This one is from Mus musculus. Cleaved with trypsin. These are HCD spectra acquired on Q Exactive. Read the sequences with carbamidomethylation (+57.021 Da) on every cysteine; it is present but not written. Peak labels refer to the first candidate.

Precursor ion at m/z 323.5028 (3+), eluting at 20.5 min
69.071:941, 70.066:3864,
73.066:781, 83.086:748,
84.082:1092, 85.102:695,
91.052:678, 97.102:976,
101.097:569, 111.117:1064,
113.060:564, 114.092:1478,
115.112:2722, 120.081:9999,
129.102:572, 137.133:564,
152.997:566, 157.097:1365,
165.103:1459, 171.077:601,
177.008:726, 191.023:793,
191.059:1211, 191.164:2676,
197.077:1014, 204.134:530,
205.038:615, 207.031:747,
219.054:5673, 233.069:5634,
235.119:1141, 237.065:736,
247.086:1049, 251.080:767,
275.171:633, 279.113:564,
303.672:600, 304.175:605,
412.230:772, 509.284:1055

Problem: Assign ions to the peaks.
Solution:
204.134  y2
275.171  y3
412.230  y4
509.284  y5
303.672  y6 2+
129.102  y1-H2O
70.066  P immonium
84.082  K-NH3 immonium
120.081  F immonium

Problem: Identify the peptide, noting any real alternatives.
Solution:
1. FQSPPHAGK, probability 95%

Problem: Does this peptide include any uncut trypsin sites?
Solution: None.

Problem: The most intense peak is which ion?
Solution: m/z 120.081 is F immonium: the immonium ion of phenylalanine.

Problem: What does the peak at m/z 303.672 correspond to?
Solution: m/z 303.672 is assigned as y6 2+, that is, the last 6 residues (PPHAGK), charge 2+.